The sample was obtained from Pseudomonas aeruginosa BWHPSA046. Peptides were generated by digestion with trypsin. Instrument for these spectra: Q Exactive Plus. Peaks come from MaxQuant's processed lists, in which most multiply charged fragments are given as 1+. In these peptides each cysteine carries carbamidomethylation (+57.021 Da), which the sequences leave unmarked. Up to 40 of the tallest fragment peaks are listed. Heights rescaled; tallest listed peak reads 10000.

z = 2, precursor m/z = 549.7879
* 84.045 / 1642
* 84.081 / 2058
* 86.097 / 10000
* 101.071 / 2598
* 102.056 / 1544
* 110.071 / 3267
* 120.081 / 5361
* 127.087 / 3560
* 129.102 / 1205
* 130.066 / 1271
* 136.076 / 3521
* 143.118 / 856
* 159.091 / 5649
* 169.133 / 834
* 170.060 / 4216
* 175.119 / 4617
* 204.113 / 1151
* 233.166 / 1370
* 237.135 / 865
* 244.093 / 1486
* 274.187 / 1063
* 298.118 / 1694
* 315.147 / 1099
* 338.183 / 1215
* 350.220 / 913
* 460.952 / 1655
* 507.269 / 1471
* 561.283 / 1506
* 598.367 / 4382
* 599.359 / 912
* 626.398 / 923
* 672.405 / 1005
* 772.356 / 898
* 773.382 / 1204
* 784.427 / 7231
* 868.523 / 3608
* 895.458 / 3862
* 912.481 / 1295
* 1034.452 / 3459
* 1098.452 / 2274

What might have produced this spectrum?
1) WQGEPVQVR [99%]

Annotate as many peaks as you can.
y1 = 175.119, y2 = 274.187, y5 = 598.367, y7 = 784.427, y8 = 912.481, b2 = 315.147, y8-NH3 = 895.458, b2-NH3 = 298.118, imm(E-H2O) = 84.045, imm(Q) = 101.071, imm(E) = 102.056, imm(W) = 159.091

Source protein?
ABC transporter ATP-binding protein (F7O97_18400, A0A643J3C6), residues 70 to 78; it is shared, with other genes numbering 9.